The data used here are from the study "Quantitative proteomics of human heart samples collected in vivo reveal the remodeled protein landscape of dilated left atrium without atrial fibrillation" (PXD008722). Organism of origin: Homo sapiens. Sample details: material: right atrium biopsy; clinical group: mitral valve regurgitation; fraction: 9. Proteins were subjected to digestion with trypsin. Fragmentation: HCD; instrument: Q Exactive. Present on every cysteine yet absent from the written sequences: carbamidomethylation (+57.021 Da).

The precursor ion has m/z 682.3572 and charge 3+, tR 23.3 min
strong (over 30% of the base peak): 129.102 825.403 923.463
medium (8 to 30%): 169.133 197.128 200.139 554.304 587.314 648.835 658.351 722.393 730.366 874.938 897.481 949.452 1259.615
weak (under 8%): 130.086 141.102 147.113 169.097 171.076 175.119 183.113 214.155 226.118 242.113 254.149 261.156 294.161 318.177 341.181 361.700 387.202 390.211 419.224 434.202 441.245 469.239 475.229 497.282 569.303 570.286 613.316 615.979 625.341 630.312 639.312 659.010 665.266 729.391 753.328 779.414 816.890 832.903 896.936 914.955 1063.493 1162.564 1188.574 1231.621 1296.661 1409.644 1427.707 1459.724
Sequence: AKPVW[Trp->Kynurenin]YAGRDPAAAPATGNK
Probability correct: 90%
Chemical formula: C91H141N27O27; Theoretical neutral mass: 2044.0490 Da; Bond coverage: 14 of 19; Source protein: 2-oxoglutarate dehydrogenase complex component E1 (OGDH, Q02218); Location: 980-999; Taxon: Homo sapiens; Observed mass: 2044.050 Da; Order not shown by the fragments: A1-K2, G8-D10, P11-A12, P15-A16
Matched peaks:
* 147.113 = y1
* 261.156 = y2
* 318.177 = y3
* 419.224 = y4
* 587.314 = y6
* 294.161 = y6^2+
* 658.351 = y7
* 729.391 = y8
* 897.481 = y10
* 613.316 = y13^2+
* 1296.661 = y14
* 648.835 = y14^2+
* 1459.724 = y15
* 730.366 = y15^2+
* 825.403 = y16^2+
* 874.938 = y17^2+
* 923.463 = y18^2+
* 615.979 = y18^3+
* 200.139 = b2
* 129.102 = y1-H2O
* 130.086 = y1-NH3
* 570.286 = y6-NH3
* 816.890 = y16-NH3^2+
* 914.955 = y18-NH3^2+
* 183.113 = b2-NH3
* 569.303 = b5-NH3
* 141.102 = internal PA-CO
* 169.097 = internal PA
* 169.133 = internal PV-CO
* 197.128 = internal PV
* 341.181 = internal APAT
* 387.202 = internal PVW[Trp->Kynurenin]